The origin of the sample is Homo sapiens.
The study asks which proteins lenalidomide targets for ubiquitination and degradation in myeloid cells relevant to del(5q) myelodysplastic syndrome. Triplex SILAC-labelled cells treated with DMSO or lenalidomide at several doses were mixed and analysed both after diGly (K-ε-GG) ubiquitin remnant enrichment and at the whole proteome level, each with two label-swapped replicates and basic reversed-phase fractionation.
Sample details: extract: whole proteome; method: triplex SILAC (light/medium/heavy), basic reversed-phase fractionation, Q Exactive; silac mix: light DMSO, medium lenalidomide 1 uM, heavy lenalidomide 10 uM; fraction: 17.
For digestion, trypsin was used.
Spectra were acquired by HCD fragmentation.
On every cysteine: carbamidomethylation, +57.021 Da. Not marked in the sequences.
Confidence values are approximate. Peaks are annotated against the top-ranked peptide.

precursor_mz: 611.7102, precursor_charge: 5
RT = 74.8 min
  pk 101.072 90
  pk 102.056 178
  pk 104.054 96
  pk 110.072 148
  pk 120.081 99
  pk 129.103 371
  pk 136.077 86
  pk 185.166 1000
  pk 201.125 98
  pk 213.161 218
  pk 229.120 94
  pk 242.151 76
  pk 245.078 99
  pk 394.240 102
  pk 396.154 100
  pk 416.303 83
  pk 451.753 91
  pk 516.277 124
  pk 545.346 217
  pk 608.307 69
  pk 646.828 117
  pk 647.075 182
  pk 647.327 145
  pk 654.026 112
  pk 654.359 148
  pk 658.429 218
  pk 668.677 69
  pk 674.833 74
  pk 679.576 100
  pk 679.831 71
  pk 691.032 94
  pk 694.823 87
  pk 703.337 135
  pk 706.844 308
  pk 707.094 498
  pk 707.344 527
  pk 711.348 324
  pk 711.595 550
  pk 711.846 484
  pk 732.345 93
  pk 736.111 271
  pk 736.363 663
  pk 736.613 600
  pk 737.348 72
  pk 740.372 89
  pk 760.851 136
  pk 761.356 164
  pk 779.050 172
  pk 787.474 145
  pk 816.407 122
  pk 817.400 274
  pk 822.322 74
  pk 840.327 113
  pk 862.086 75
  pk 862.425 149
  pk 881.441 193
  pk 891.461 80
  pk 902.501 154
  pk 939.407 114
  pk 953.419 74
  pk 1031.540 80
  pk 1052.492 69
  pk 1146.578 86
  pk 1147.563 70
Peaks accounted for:
- 416.303: y3+ +RLK
- 545.346: y4+ +E
- 658.429: y5+ +L
- 787.474: y6+ +E
- 394.240: y6++
- 902.501: y7+ +D
- 451.753: y7++
- 1031.540: y8+ +E
- 516.277: y8++
- 1146.578: y9+ +D
- 703.337: y11++ +QM
- 760.851: y12++ +D
- 817.400: y13++ +L
- 881.441: y14++ +K
- 711.348: y17+++ +EIQ
- 740.372: y18+++ +S
- 816.407: y20+++ +LD
- 862.086: y21+++ +H
- 213.161: b2+ +LV
- 608.307: b5+ +EEH
- 1052.492: b9+
- 647.327: b11++ +IQ
- 129.103: y1-H2O+
- 694.823: y11-NH3++
- 1147.563: b10-H2O+
- 185.166: a2+
- 396.154: int. EEH
- 101.072: imm. Q
- 102.056: imm. E
- 104.054: imm. M
- 110.072: imm. H
- 761.356: y12++ isotope
- 862.425: y21+++ isotope
Leading candidate: LVEEHLDSEIQKLDQMDEDELERLK [very strong]
Chemical formula: C129H212N34O49S; Calculated mass: 3053.4863 Da; Matched intensity: 47%; From protein: Thioredoxin domain-containing protein 9 (TXNDC9, O14530); Taxon: Homo sapiens; Measured neutral mass: 3053.515 Da